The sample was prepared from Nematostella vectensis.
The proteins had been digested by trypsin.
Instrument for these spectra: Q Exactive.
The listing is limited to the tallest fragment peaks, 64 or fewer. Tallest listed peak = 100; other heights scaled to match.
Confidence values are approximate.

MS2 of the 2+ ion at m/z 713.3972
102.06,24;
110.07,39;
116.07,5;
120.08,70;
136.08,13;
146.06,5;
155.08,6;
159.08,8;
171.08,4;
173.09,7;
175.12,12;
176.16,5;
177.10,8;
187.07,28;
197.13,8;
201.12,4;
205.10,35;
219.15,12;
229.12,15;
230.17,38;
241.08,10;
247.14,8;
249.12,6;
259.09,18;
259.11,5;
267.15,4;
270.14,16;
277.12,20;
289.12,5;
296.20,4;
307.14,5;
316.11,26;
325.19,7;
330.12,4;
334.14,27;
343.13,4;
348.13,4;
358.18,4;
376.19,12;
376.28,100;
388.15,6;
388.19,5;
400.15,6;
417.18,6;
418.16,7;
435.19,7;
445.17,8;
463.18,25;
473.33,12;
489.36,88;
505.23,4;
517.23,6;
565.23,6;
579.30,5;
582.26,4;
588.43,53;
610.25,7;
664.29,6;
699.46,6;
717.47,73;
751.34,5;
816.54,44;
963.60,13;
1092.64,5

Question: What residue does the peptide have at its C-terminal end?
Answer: Residue: lysine (K).

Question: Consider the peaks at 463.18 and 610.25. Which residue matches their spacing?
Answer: The spacing of 147.07 matches phenylalanine (F), whose residue mass is 147.07.

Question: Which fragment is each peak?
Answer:
376.28	y1
489.36	y2
588.43	y3
717.47	y4
816.54	y5
963.60	y6
205.10	b2
334.14	b3
463.18	b4
610.25	b5
699.46	y4-18
445.17	b4-18
177.10	a2
435.19	a4
582.26	a5
159.08	int. GE-28
187.07	int. GE
201.12	int. VE-28
219.15	int. FV-28
229.12	int. VE
241.08	int. EE-18
247.14	int. FV
249.12	int. EF-28
259.09	int. EE
259.11	int. EF-18
277.12	int. EF
316.11	int. GEE
358.18	int. EFV-18
376.19	int. EFV
505.23	int. EEFV
102.06	E immonium
120.08	F immonium
230.17	cleaved tag

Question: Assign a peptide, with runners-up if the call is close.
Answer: FGEEFVEVIK(tmt), 0.99

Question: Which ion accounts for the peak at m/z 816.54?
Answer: m/z 816.54: y5, the last 5 residues (VEVIK), charge 1+.